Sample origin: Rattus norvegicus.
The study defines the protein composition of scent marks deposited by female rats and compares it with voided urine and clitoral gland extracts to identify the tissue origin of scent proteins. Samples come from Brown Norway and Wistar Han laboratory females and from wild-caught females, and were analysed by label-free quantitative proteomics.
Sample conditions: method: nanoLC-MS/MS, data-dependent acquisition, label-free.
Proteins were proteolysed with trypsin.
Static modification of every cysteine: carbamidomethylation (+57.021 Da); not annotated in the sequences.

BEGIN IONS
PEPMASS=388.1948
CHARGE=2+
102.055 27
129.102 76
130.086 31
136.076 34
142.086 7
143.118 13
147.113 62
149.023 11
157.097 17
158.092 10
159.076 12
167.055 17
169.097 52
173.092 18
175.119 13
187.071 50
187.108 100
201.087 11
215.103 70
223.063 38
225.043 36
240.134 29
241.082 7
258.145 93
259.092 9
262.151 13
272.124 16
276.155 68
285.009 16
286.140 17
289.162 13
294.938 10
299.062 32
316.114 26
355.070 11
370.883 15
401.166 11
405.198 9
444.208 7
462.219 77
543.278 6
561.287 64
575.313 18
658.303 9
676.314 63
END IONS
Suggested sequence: VDVGEEK
Match confidence: very strong, 99%
Close rivals: nothing close
Elemental formula: C32H54N8O14 | Calculated mass: 774.3759 Da | Mass error: -1.2 ppm | Bond coverage: 6 of 6 | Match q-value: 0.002 | Protein: Cystatin-B (Cstb, P01041) | Position in protein: 57-63 | Residues the ladder does not order: none
Annotated peaks: 187.108 [a2] | 258.145 [y2-H2O] | 462.219 [y4] | 129.102 [y1-H2O] | 215.103 [b2] | 276.155 [y2] | 561.287 [y5] | 676.314 [y6] | 147.113 [y1] | 187.071 [int GE] | 130.086 [y1-NH3] | 102.055 [E immonium] | 316.114 [int GEE] | 157.097 [int VG] | 286.140 [int VGE] | 272.124 [int DVG] | 159.076 [int GE-CO] | 401.166 [int DVGE] | 658.303 [y6-H2O] | 405.198 [y3] | 259.092 [int EE] | 444.208 [y4-H2O] | 241.082 [int EE-H2O] | 543.278 [y5-H2O]